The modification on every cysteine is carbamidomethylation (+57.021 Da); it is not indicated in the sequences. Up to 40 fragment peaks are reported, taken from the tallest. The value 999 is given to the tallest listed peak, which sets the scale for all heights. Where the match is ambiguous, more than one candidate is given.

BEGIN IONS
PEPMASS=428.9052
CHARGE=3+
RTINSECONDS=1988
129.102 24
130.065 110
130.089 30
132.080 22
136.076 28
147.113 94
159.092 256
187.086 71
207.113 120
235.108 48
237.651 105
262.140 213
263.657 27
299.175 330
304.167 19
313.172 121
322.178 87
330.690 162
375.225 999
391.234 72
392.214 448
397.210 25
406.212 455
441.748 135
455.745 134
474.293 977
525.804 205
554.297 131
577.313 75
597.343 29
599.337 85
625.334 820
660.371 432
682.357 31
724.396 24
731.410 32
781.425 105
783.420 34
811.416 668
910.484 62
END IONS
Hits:
* AALFAVSAIMYK (prob. 0.85)
* none of these (prob. 0.15)
Molecular formula: C61H97N13O15S; Monoisotopic mass: 1283.6948 Da; Precursor mass error: -0.8 ppm; Intensity explained: 24%; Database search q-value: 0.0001; Taxon: Actinidia chinensis; Residues the ladder does not order: A1-F4, A5-S7, I9-Y11
Peaks accounted for: 129.102 -> y1-H2O; 130.089 -> y1-NH3; 136.076 -> Imm-Y; 147.113 -> y1; 313.172 -> y5^2; 397.210 -> y7-H2O^2; 441.748 -> y8^2; 554.297 -> y4; 625.334 -> y5; 660.371 -> b7; 731.410 -> b8

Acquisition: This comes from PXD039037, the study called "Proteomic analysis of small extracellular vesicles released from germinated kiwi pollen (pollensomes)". The sample was taken from Actinidia chinensis. Sample conditions: material: extracellular vesicles from pollen; treatment: germinated pollen; medium: germination medium (10% sucrose, boric acid, calcium nitrate). Proteolysis: trypsin. The measurements were made on TripleTOF 6600.